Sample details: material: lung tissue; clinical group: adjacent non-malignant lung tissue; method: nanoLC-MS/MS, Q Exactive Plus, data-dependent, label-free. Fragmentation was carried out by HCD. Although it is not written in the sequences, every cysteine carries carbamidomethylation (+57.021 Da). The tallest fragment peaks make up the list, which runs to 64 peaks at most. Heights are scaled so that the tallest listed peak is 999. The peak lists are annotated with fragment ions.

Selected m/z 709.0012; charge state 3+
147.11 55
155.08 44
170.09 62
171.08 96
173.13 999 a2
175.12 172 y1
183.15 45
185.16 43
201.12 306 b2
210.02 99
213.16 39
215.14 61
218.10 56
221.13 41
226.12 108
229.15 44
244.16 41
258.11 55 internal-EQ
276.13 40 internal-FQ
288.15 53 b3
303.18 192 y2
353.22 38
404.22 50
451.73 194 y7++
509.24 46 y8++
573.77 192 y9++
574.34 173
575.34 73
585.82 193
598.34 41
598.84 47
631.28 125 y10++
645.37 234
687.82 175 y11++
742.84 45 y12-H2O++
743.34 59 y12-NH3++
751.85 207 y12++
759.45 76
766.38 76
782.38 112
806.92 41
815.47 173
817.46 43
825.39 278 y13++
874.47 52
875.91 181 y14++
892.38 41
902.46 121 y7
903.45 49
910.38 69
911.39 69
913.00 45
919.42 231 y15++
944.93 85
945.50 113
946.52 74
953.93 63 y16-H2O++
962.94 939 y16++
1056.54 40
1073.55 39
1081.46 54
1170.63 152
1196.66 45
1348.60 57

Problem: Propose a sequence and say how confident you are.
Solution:
  SISSTFQIDEDGWRAEQR (confidence 0.99)

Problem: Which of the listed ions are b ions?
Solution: b2 and b3.

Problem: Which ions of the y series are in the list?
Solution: y1, y2, y7, y8, y9, y10, y11, y12, y13, y14, y15 and y16.